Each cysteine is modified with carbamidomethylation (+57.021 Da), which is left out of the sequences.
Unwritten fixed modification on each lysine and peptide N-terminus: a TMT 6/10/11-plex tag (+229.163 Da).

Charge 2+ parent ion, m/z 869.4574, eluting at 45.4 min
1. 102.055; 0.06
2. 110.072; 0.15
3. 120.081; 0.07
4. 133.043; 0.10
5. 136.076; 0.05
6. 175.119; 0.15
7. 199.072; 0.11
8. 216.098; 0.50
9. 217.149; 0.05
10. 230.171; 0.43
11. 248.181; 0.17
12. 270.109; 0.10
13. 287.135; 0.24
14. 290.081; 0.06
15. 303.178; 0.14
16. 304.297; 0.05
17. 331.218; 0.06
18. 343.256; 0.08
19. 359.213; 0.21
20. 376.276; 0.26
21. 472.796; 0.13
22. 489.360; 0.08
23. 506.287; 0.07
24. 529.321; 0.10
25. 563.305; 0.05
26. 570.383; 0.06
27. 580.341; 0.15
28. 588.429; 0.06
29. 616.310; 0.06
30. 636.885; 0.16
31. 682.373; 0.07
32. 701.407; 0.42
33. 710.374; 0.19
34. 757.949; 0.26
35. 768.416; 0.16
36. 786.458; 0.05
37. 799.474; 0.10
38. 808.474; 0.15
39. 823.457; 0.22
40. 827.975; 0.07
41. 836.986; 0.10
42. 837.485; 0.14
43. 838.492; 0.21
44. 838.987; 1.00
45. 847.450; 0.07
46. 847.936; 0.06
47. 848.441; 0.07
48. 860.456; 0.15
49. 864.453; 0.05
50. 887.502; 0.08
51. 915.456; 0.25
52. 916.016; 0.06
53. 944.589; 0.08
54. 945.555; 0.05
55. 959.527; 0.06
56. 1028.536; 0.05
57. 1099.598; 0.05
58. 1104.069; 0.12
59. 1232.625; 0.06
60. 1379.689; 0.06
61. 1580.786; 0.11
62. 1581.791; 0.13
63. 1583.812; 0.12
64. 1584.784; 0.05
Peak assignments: 175.119: y1 +R, 303.178: y2 +Q, 616.310: y5 +PSE, 915.456: y8 +PTT, 1028.536: y9 +L, 1232.625: y11 +GF, 1379.689: y12 +F, 359.213: b1 +E, 506.287: b2 +F, 563.305: b3 +G, 710.374: b4 +F, 823.457: b5 +L, 331.218: a1, 682.373: a4, 860.456: parent-H2O^2+, 102.055: E immonium, 120.081: F immonium, 230.171: intact tag
Top candidate: EFGFLPTTPSEQR (confidence 0.99)
Modifications: only the fixed ones
Elemental formula: C76[13C]4H121N18[15N]O24
Bond coverage: 8 of 12
Source protein: Syntaxin-7 (Stx7, O70257)
Taxon: Rattus norvegicus
Neutral mass: 1736.900 Da
Stretches of unproven order: P6-T8, P9-E11

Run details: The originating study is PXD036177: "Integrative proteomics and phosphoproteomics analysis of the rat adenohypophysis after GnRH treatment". The sample originates from Rattus norvegicus. The sample: material: adenohypophysis; multiplexed conditions: negative control and GnRH (gonadorelin) treated. Enzymatic digestion was performed using trypsin. Peptides were fragmented with HCD and the spectra were recorded on Q Exactive HF.